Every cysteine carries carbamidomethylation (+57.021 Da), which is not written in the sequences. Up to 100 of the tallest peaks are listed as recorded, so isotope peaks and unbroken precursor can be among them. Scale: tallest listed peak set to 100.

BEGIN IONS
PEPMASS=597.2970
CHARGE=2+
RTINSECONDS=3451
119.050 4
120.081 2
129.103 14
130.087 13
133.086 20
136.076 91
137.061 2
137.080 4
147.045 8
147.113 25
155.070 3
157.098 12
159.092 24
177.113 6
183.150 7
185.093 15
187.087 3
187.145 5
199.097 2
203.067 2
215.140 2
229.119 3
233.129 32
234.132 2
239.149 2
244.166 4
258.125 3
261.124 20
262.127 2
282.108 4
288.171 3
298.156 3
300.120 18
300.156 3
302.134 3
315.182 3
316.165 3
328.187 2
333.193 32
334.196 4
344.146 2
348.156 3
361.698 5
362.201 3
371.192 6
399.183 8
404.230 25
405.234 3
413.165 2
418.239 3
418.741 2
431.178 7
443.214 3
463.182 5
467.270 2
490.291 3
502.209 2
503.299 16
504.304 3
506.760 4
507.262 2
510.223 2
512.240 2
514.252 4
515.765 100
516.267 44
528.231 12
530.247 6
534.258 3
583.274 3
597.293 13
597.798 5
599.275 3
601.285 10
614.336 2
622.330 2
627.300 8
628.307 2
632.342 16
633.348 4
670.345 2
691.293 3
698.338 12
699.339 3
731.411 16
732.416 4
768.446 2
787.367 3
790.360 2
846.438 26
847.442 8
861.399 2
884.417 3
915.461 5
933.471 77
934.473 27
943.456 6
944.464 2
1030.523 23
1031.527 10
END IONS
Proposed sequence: YPSDVEVAWK, probability 99%
Molecular formula: C56H80N12O17
Precursor mass error: +2.5 ppm
Bond coverage: 9 of 9
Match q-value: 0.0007
Measured neutral mass: 1192.579 Da
Peptide ends: one end was not made by the enzyme
Order not shown by the fragments: none
Ion assignments: 129.103 is y1-H2O; 130.087 is y1-NH3; 136.076 is immonium Y; 137.080 is immonium Y M+1; 147.113 is y1; 157.098 is internal PS-CO; 159.092 is immonium W; 185.093 is internal PS; 203.067 is internal SD; 229.119 is internal VE; 233.129 is a2; 234.132 is a2 M+1; 258.125 is internal AW; 261.124 is b2; 262.127 is b2 M+1; 282.108 is internal PSD-H2O; 300.120 is internal PSD; 300.156 is internal EVA; 302.134 is internal SDV; 315.182 is y2-H2O; 316.165 is y2-NH3; 328.187 is internal VEV; 333.193 is y2; 334.196 is y2 M+1; 344.146 is internal DVE; 348.156 is b3; 404.230 is y3; 405.234 is y3 M+1; 431.178 is internal SDVE; 443.214 is internal DVEV; 463.182 is b4; 503.299 is y4; 504.304 is y4 M+1; 506.760 is y9-H2O++; 507.262 is y9-H2O++ M+1; 515.765 is y9++; 516.267 is y9++ M+1; 528.231 is internal PSDVE; 597.293 is p++; 597.798 is p++ M+1; 614.336 is y5-H2O; 627.300 is internal PSDVEV; 628.307 is internal PSDVEV M+1; 632.342 is y5; 633.348 is y5 M+1; 691.293 is b6; 731.411 is y6; 732.416 is y6 M+1; 790.360 is b7; 846.438 is y7; 847.442 is y7 M+1; 861.399 is b8; 915.461 is y8-H2O; 933.471 is y8; 934.473 is y8 M+1; 1030.523 is y9; 1031.527 is y9 M+1

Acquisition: The sample is from Homo sapiens. Proteins were subjected to digestion with trypsin. Spectra from Q Exactive, fragmentation method HCD.